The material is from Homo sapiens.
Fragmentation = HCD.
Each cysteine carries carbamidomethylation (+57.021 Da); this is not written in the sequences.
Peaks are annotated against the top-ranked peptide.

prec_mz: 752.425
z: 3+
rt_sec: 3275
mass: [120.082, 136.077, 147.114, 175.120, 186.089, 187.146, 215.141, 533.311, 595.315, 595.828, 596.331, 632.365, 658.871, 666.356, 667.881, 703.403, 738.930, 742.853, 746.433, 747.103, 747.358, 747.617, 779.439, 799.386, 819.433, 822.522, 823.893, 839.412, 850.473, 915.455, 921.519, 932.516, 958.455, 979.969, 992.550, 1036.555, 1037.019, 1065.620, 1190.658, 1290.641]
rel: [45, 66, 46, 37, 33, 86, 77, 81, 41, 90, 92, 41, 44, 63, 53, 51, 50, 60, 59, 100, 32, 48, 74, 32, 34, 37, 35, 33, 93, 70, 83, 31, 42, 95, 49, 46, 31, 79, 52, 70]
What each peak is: 147.114 = y1 | 595.315 = y5 | 666.356 = y6 | 779.439 = y7 | 850.473 = y8 | 921.519 = y9 | 992.550 = y10 | 1190.658 = y12 | 595.828 = y12^2 | 632.365 = b11^2 | 667.881 = b12^2 | 703.403 = b13^2 | 738.930 = b14^2 | 932.516 = b18-NH3^2 | 746.433 = precursor-H2O^3 | 136.077 = imm(Y) | 596.331 = y12^2 13C
Candidate peptides:
1. LNVLRIINEPTAAAIAYGLDK (confidence 90%)
Modified residues: none | Formula: C102H171N27O30 | Theoretical neutral mass: 2254.2685 Da | Intensity explained: 45% | Measured neutral mass: 2254.253 Da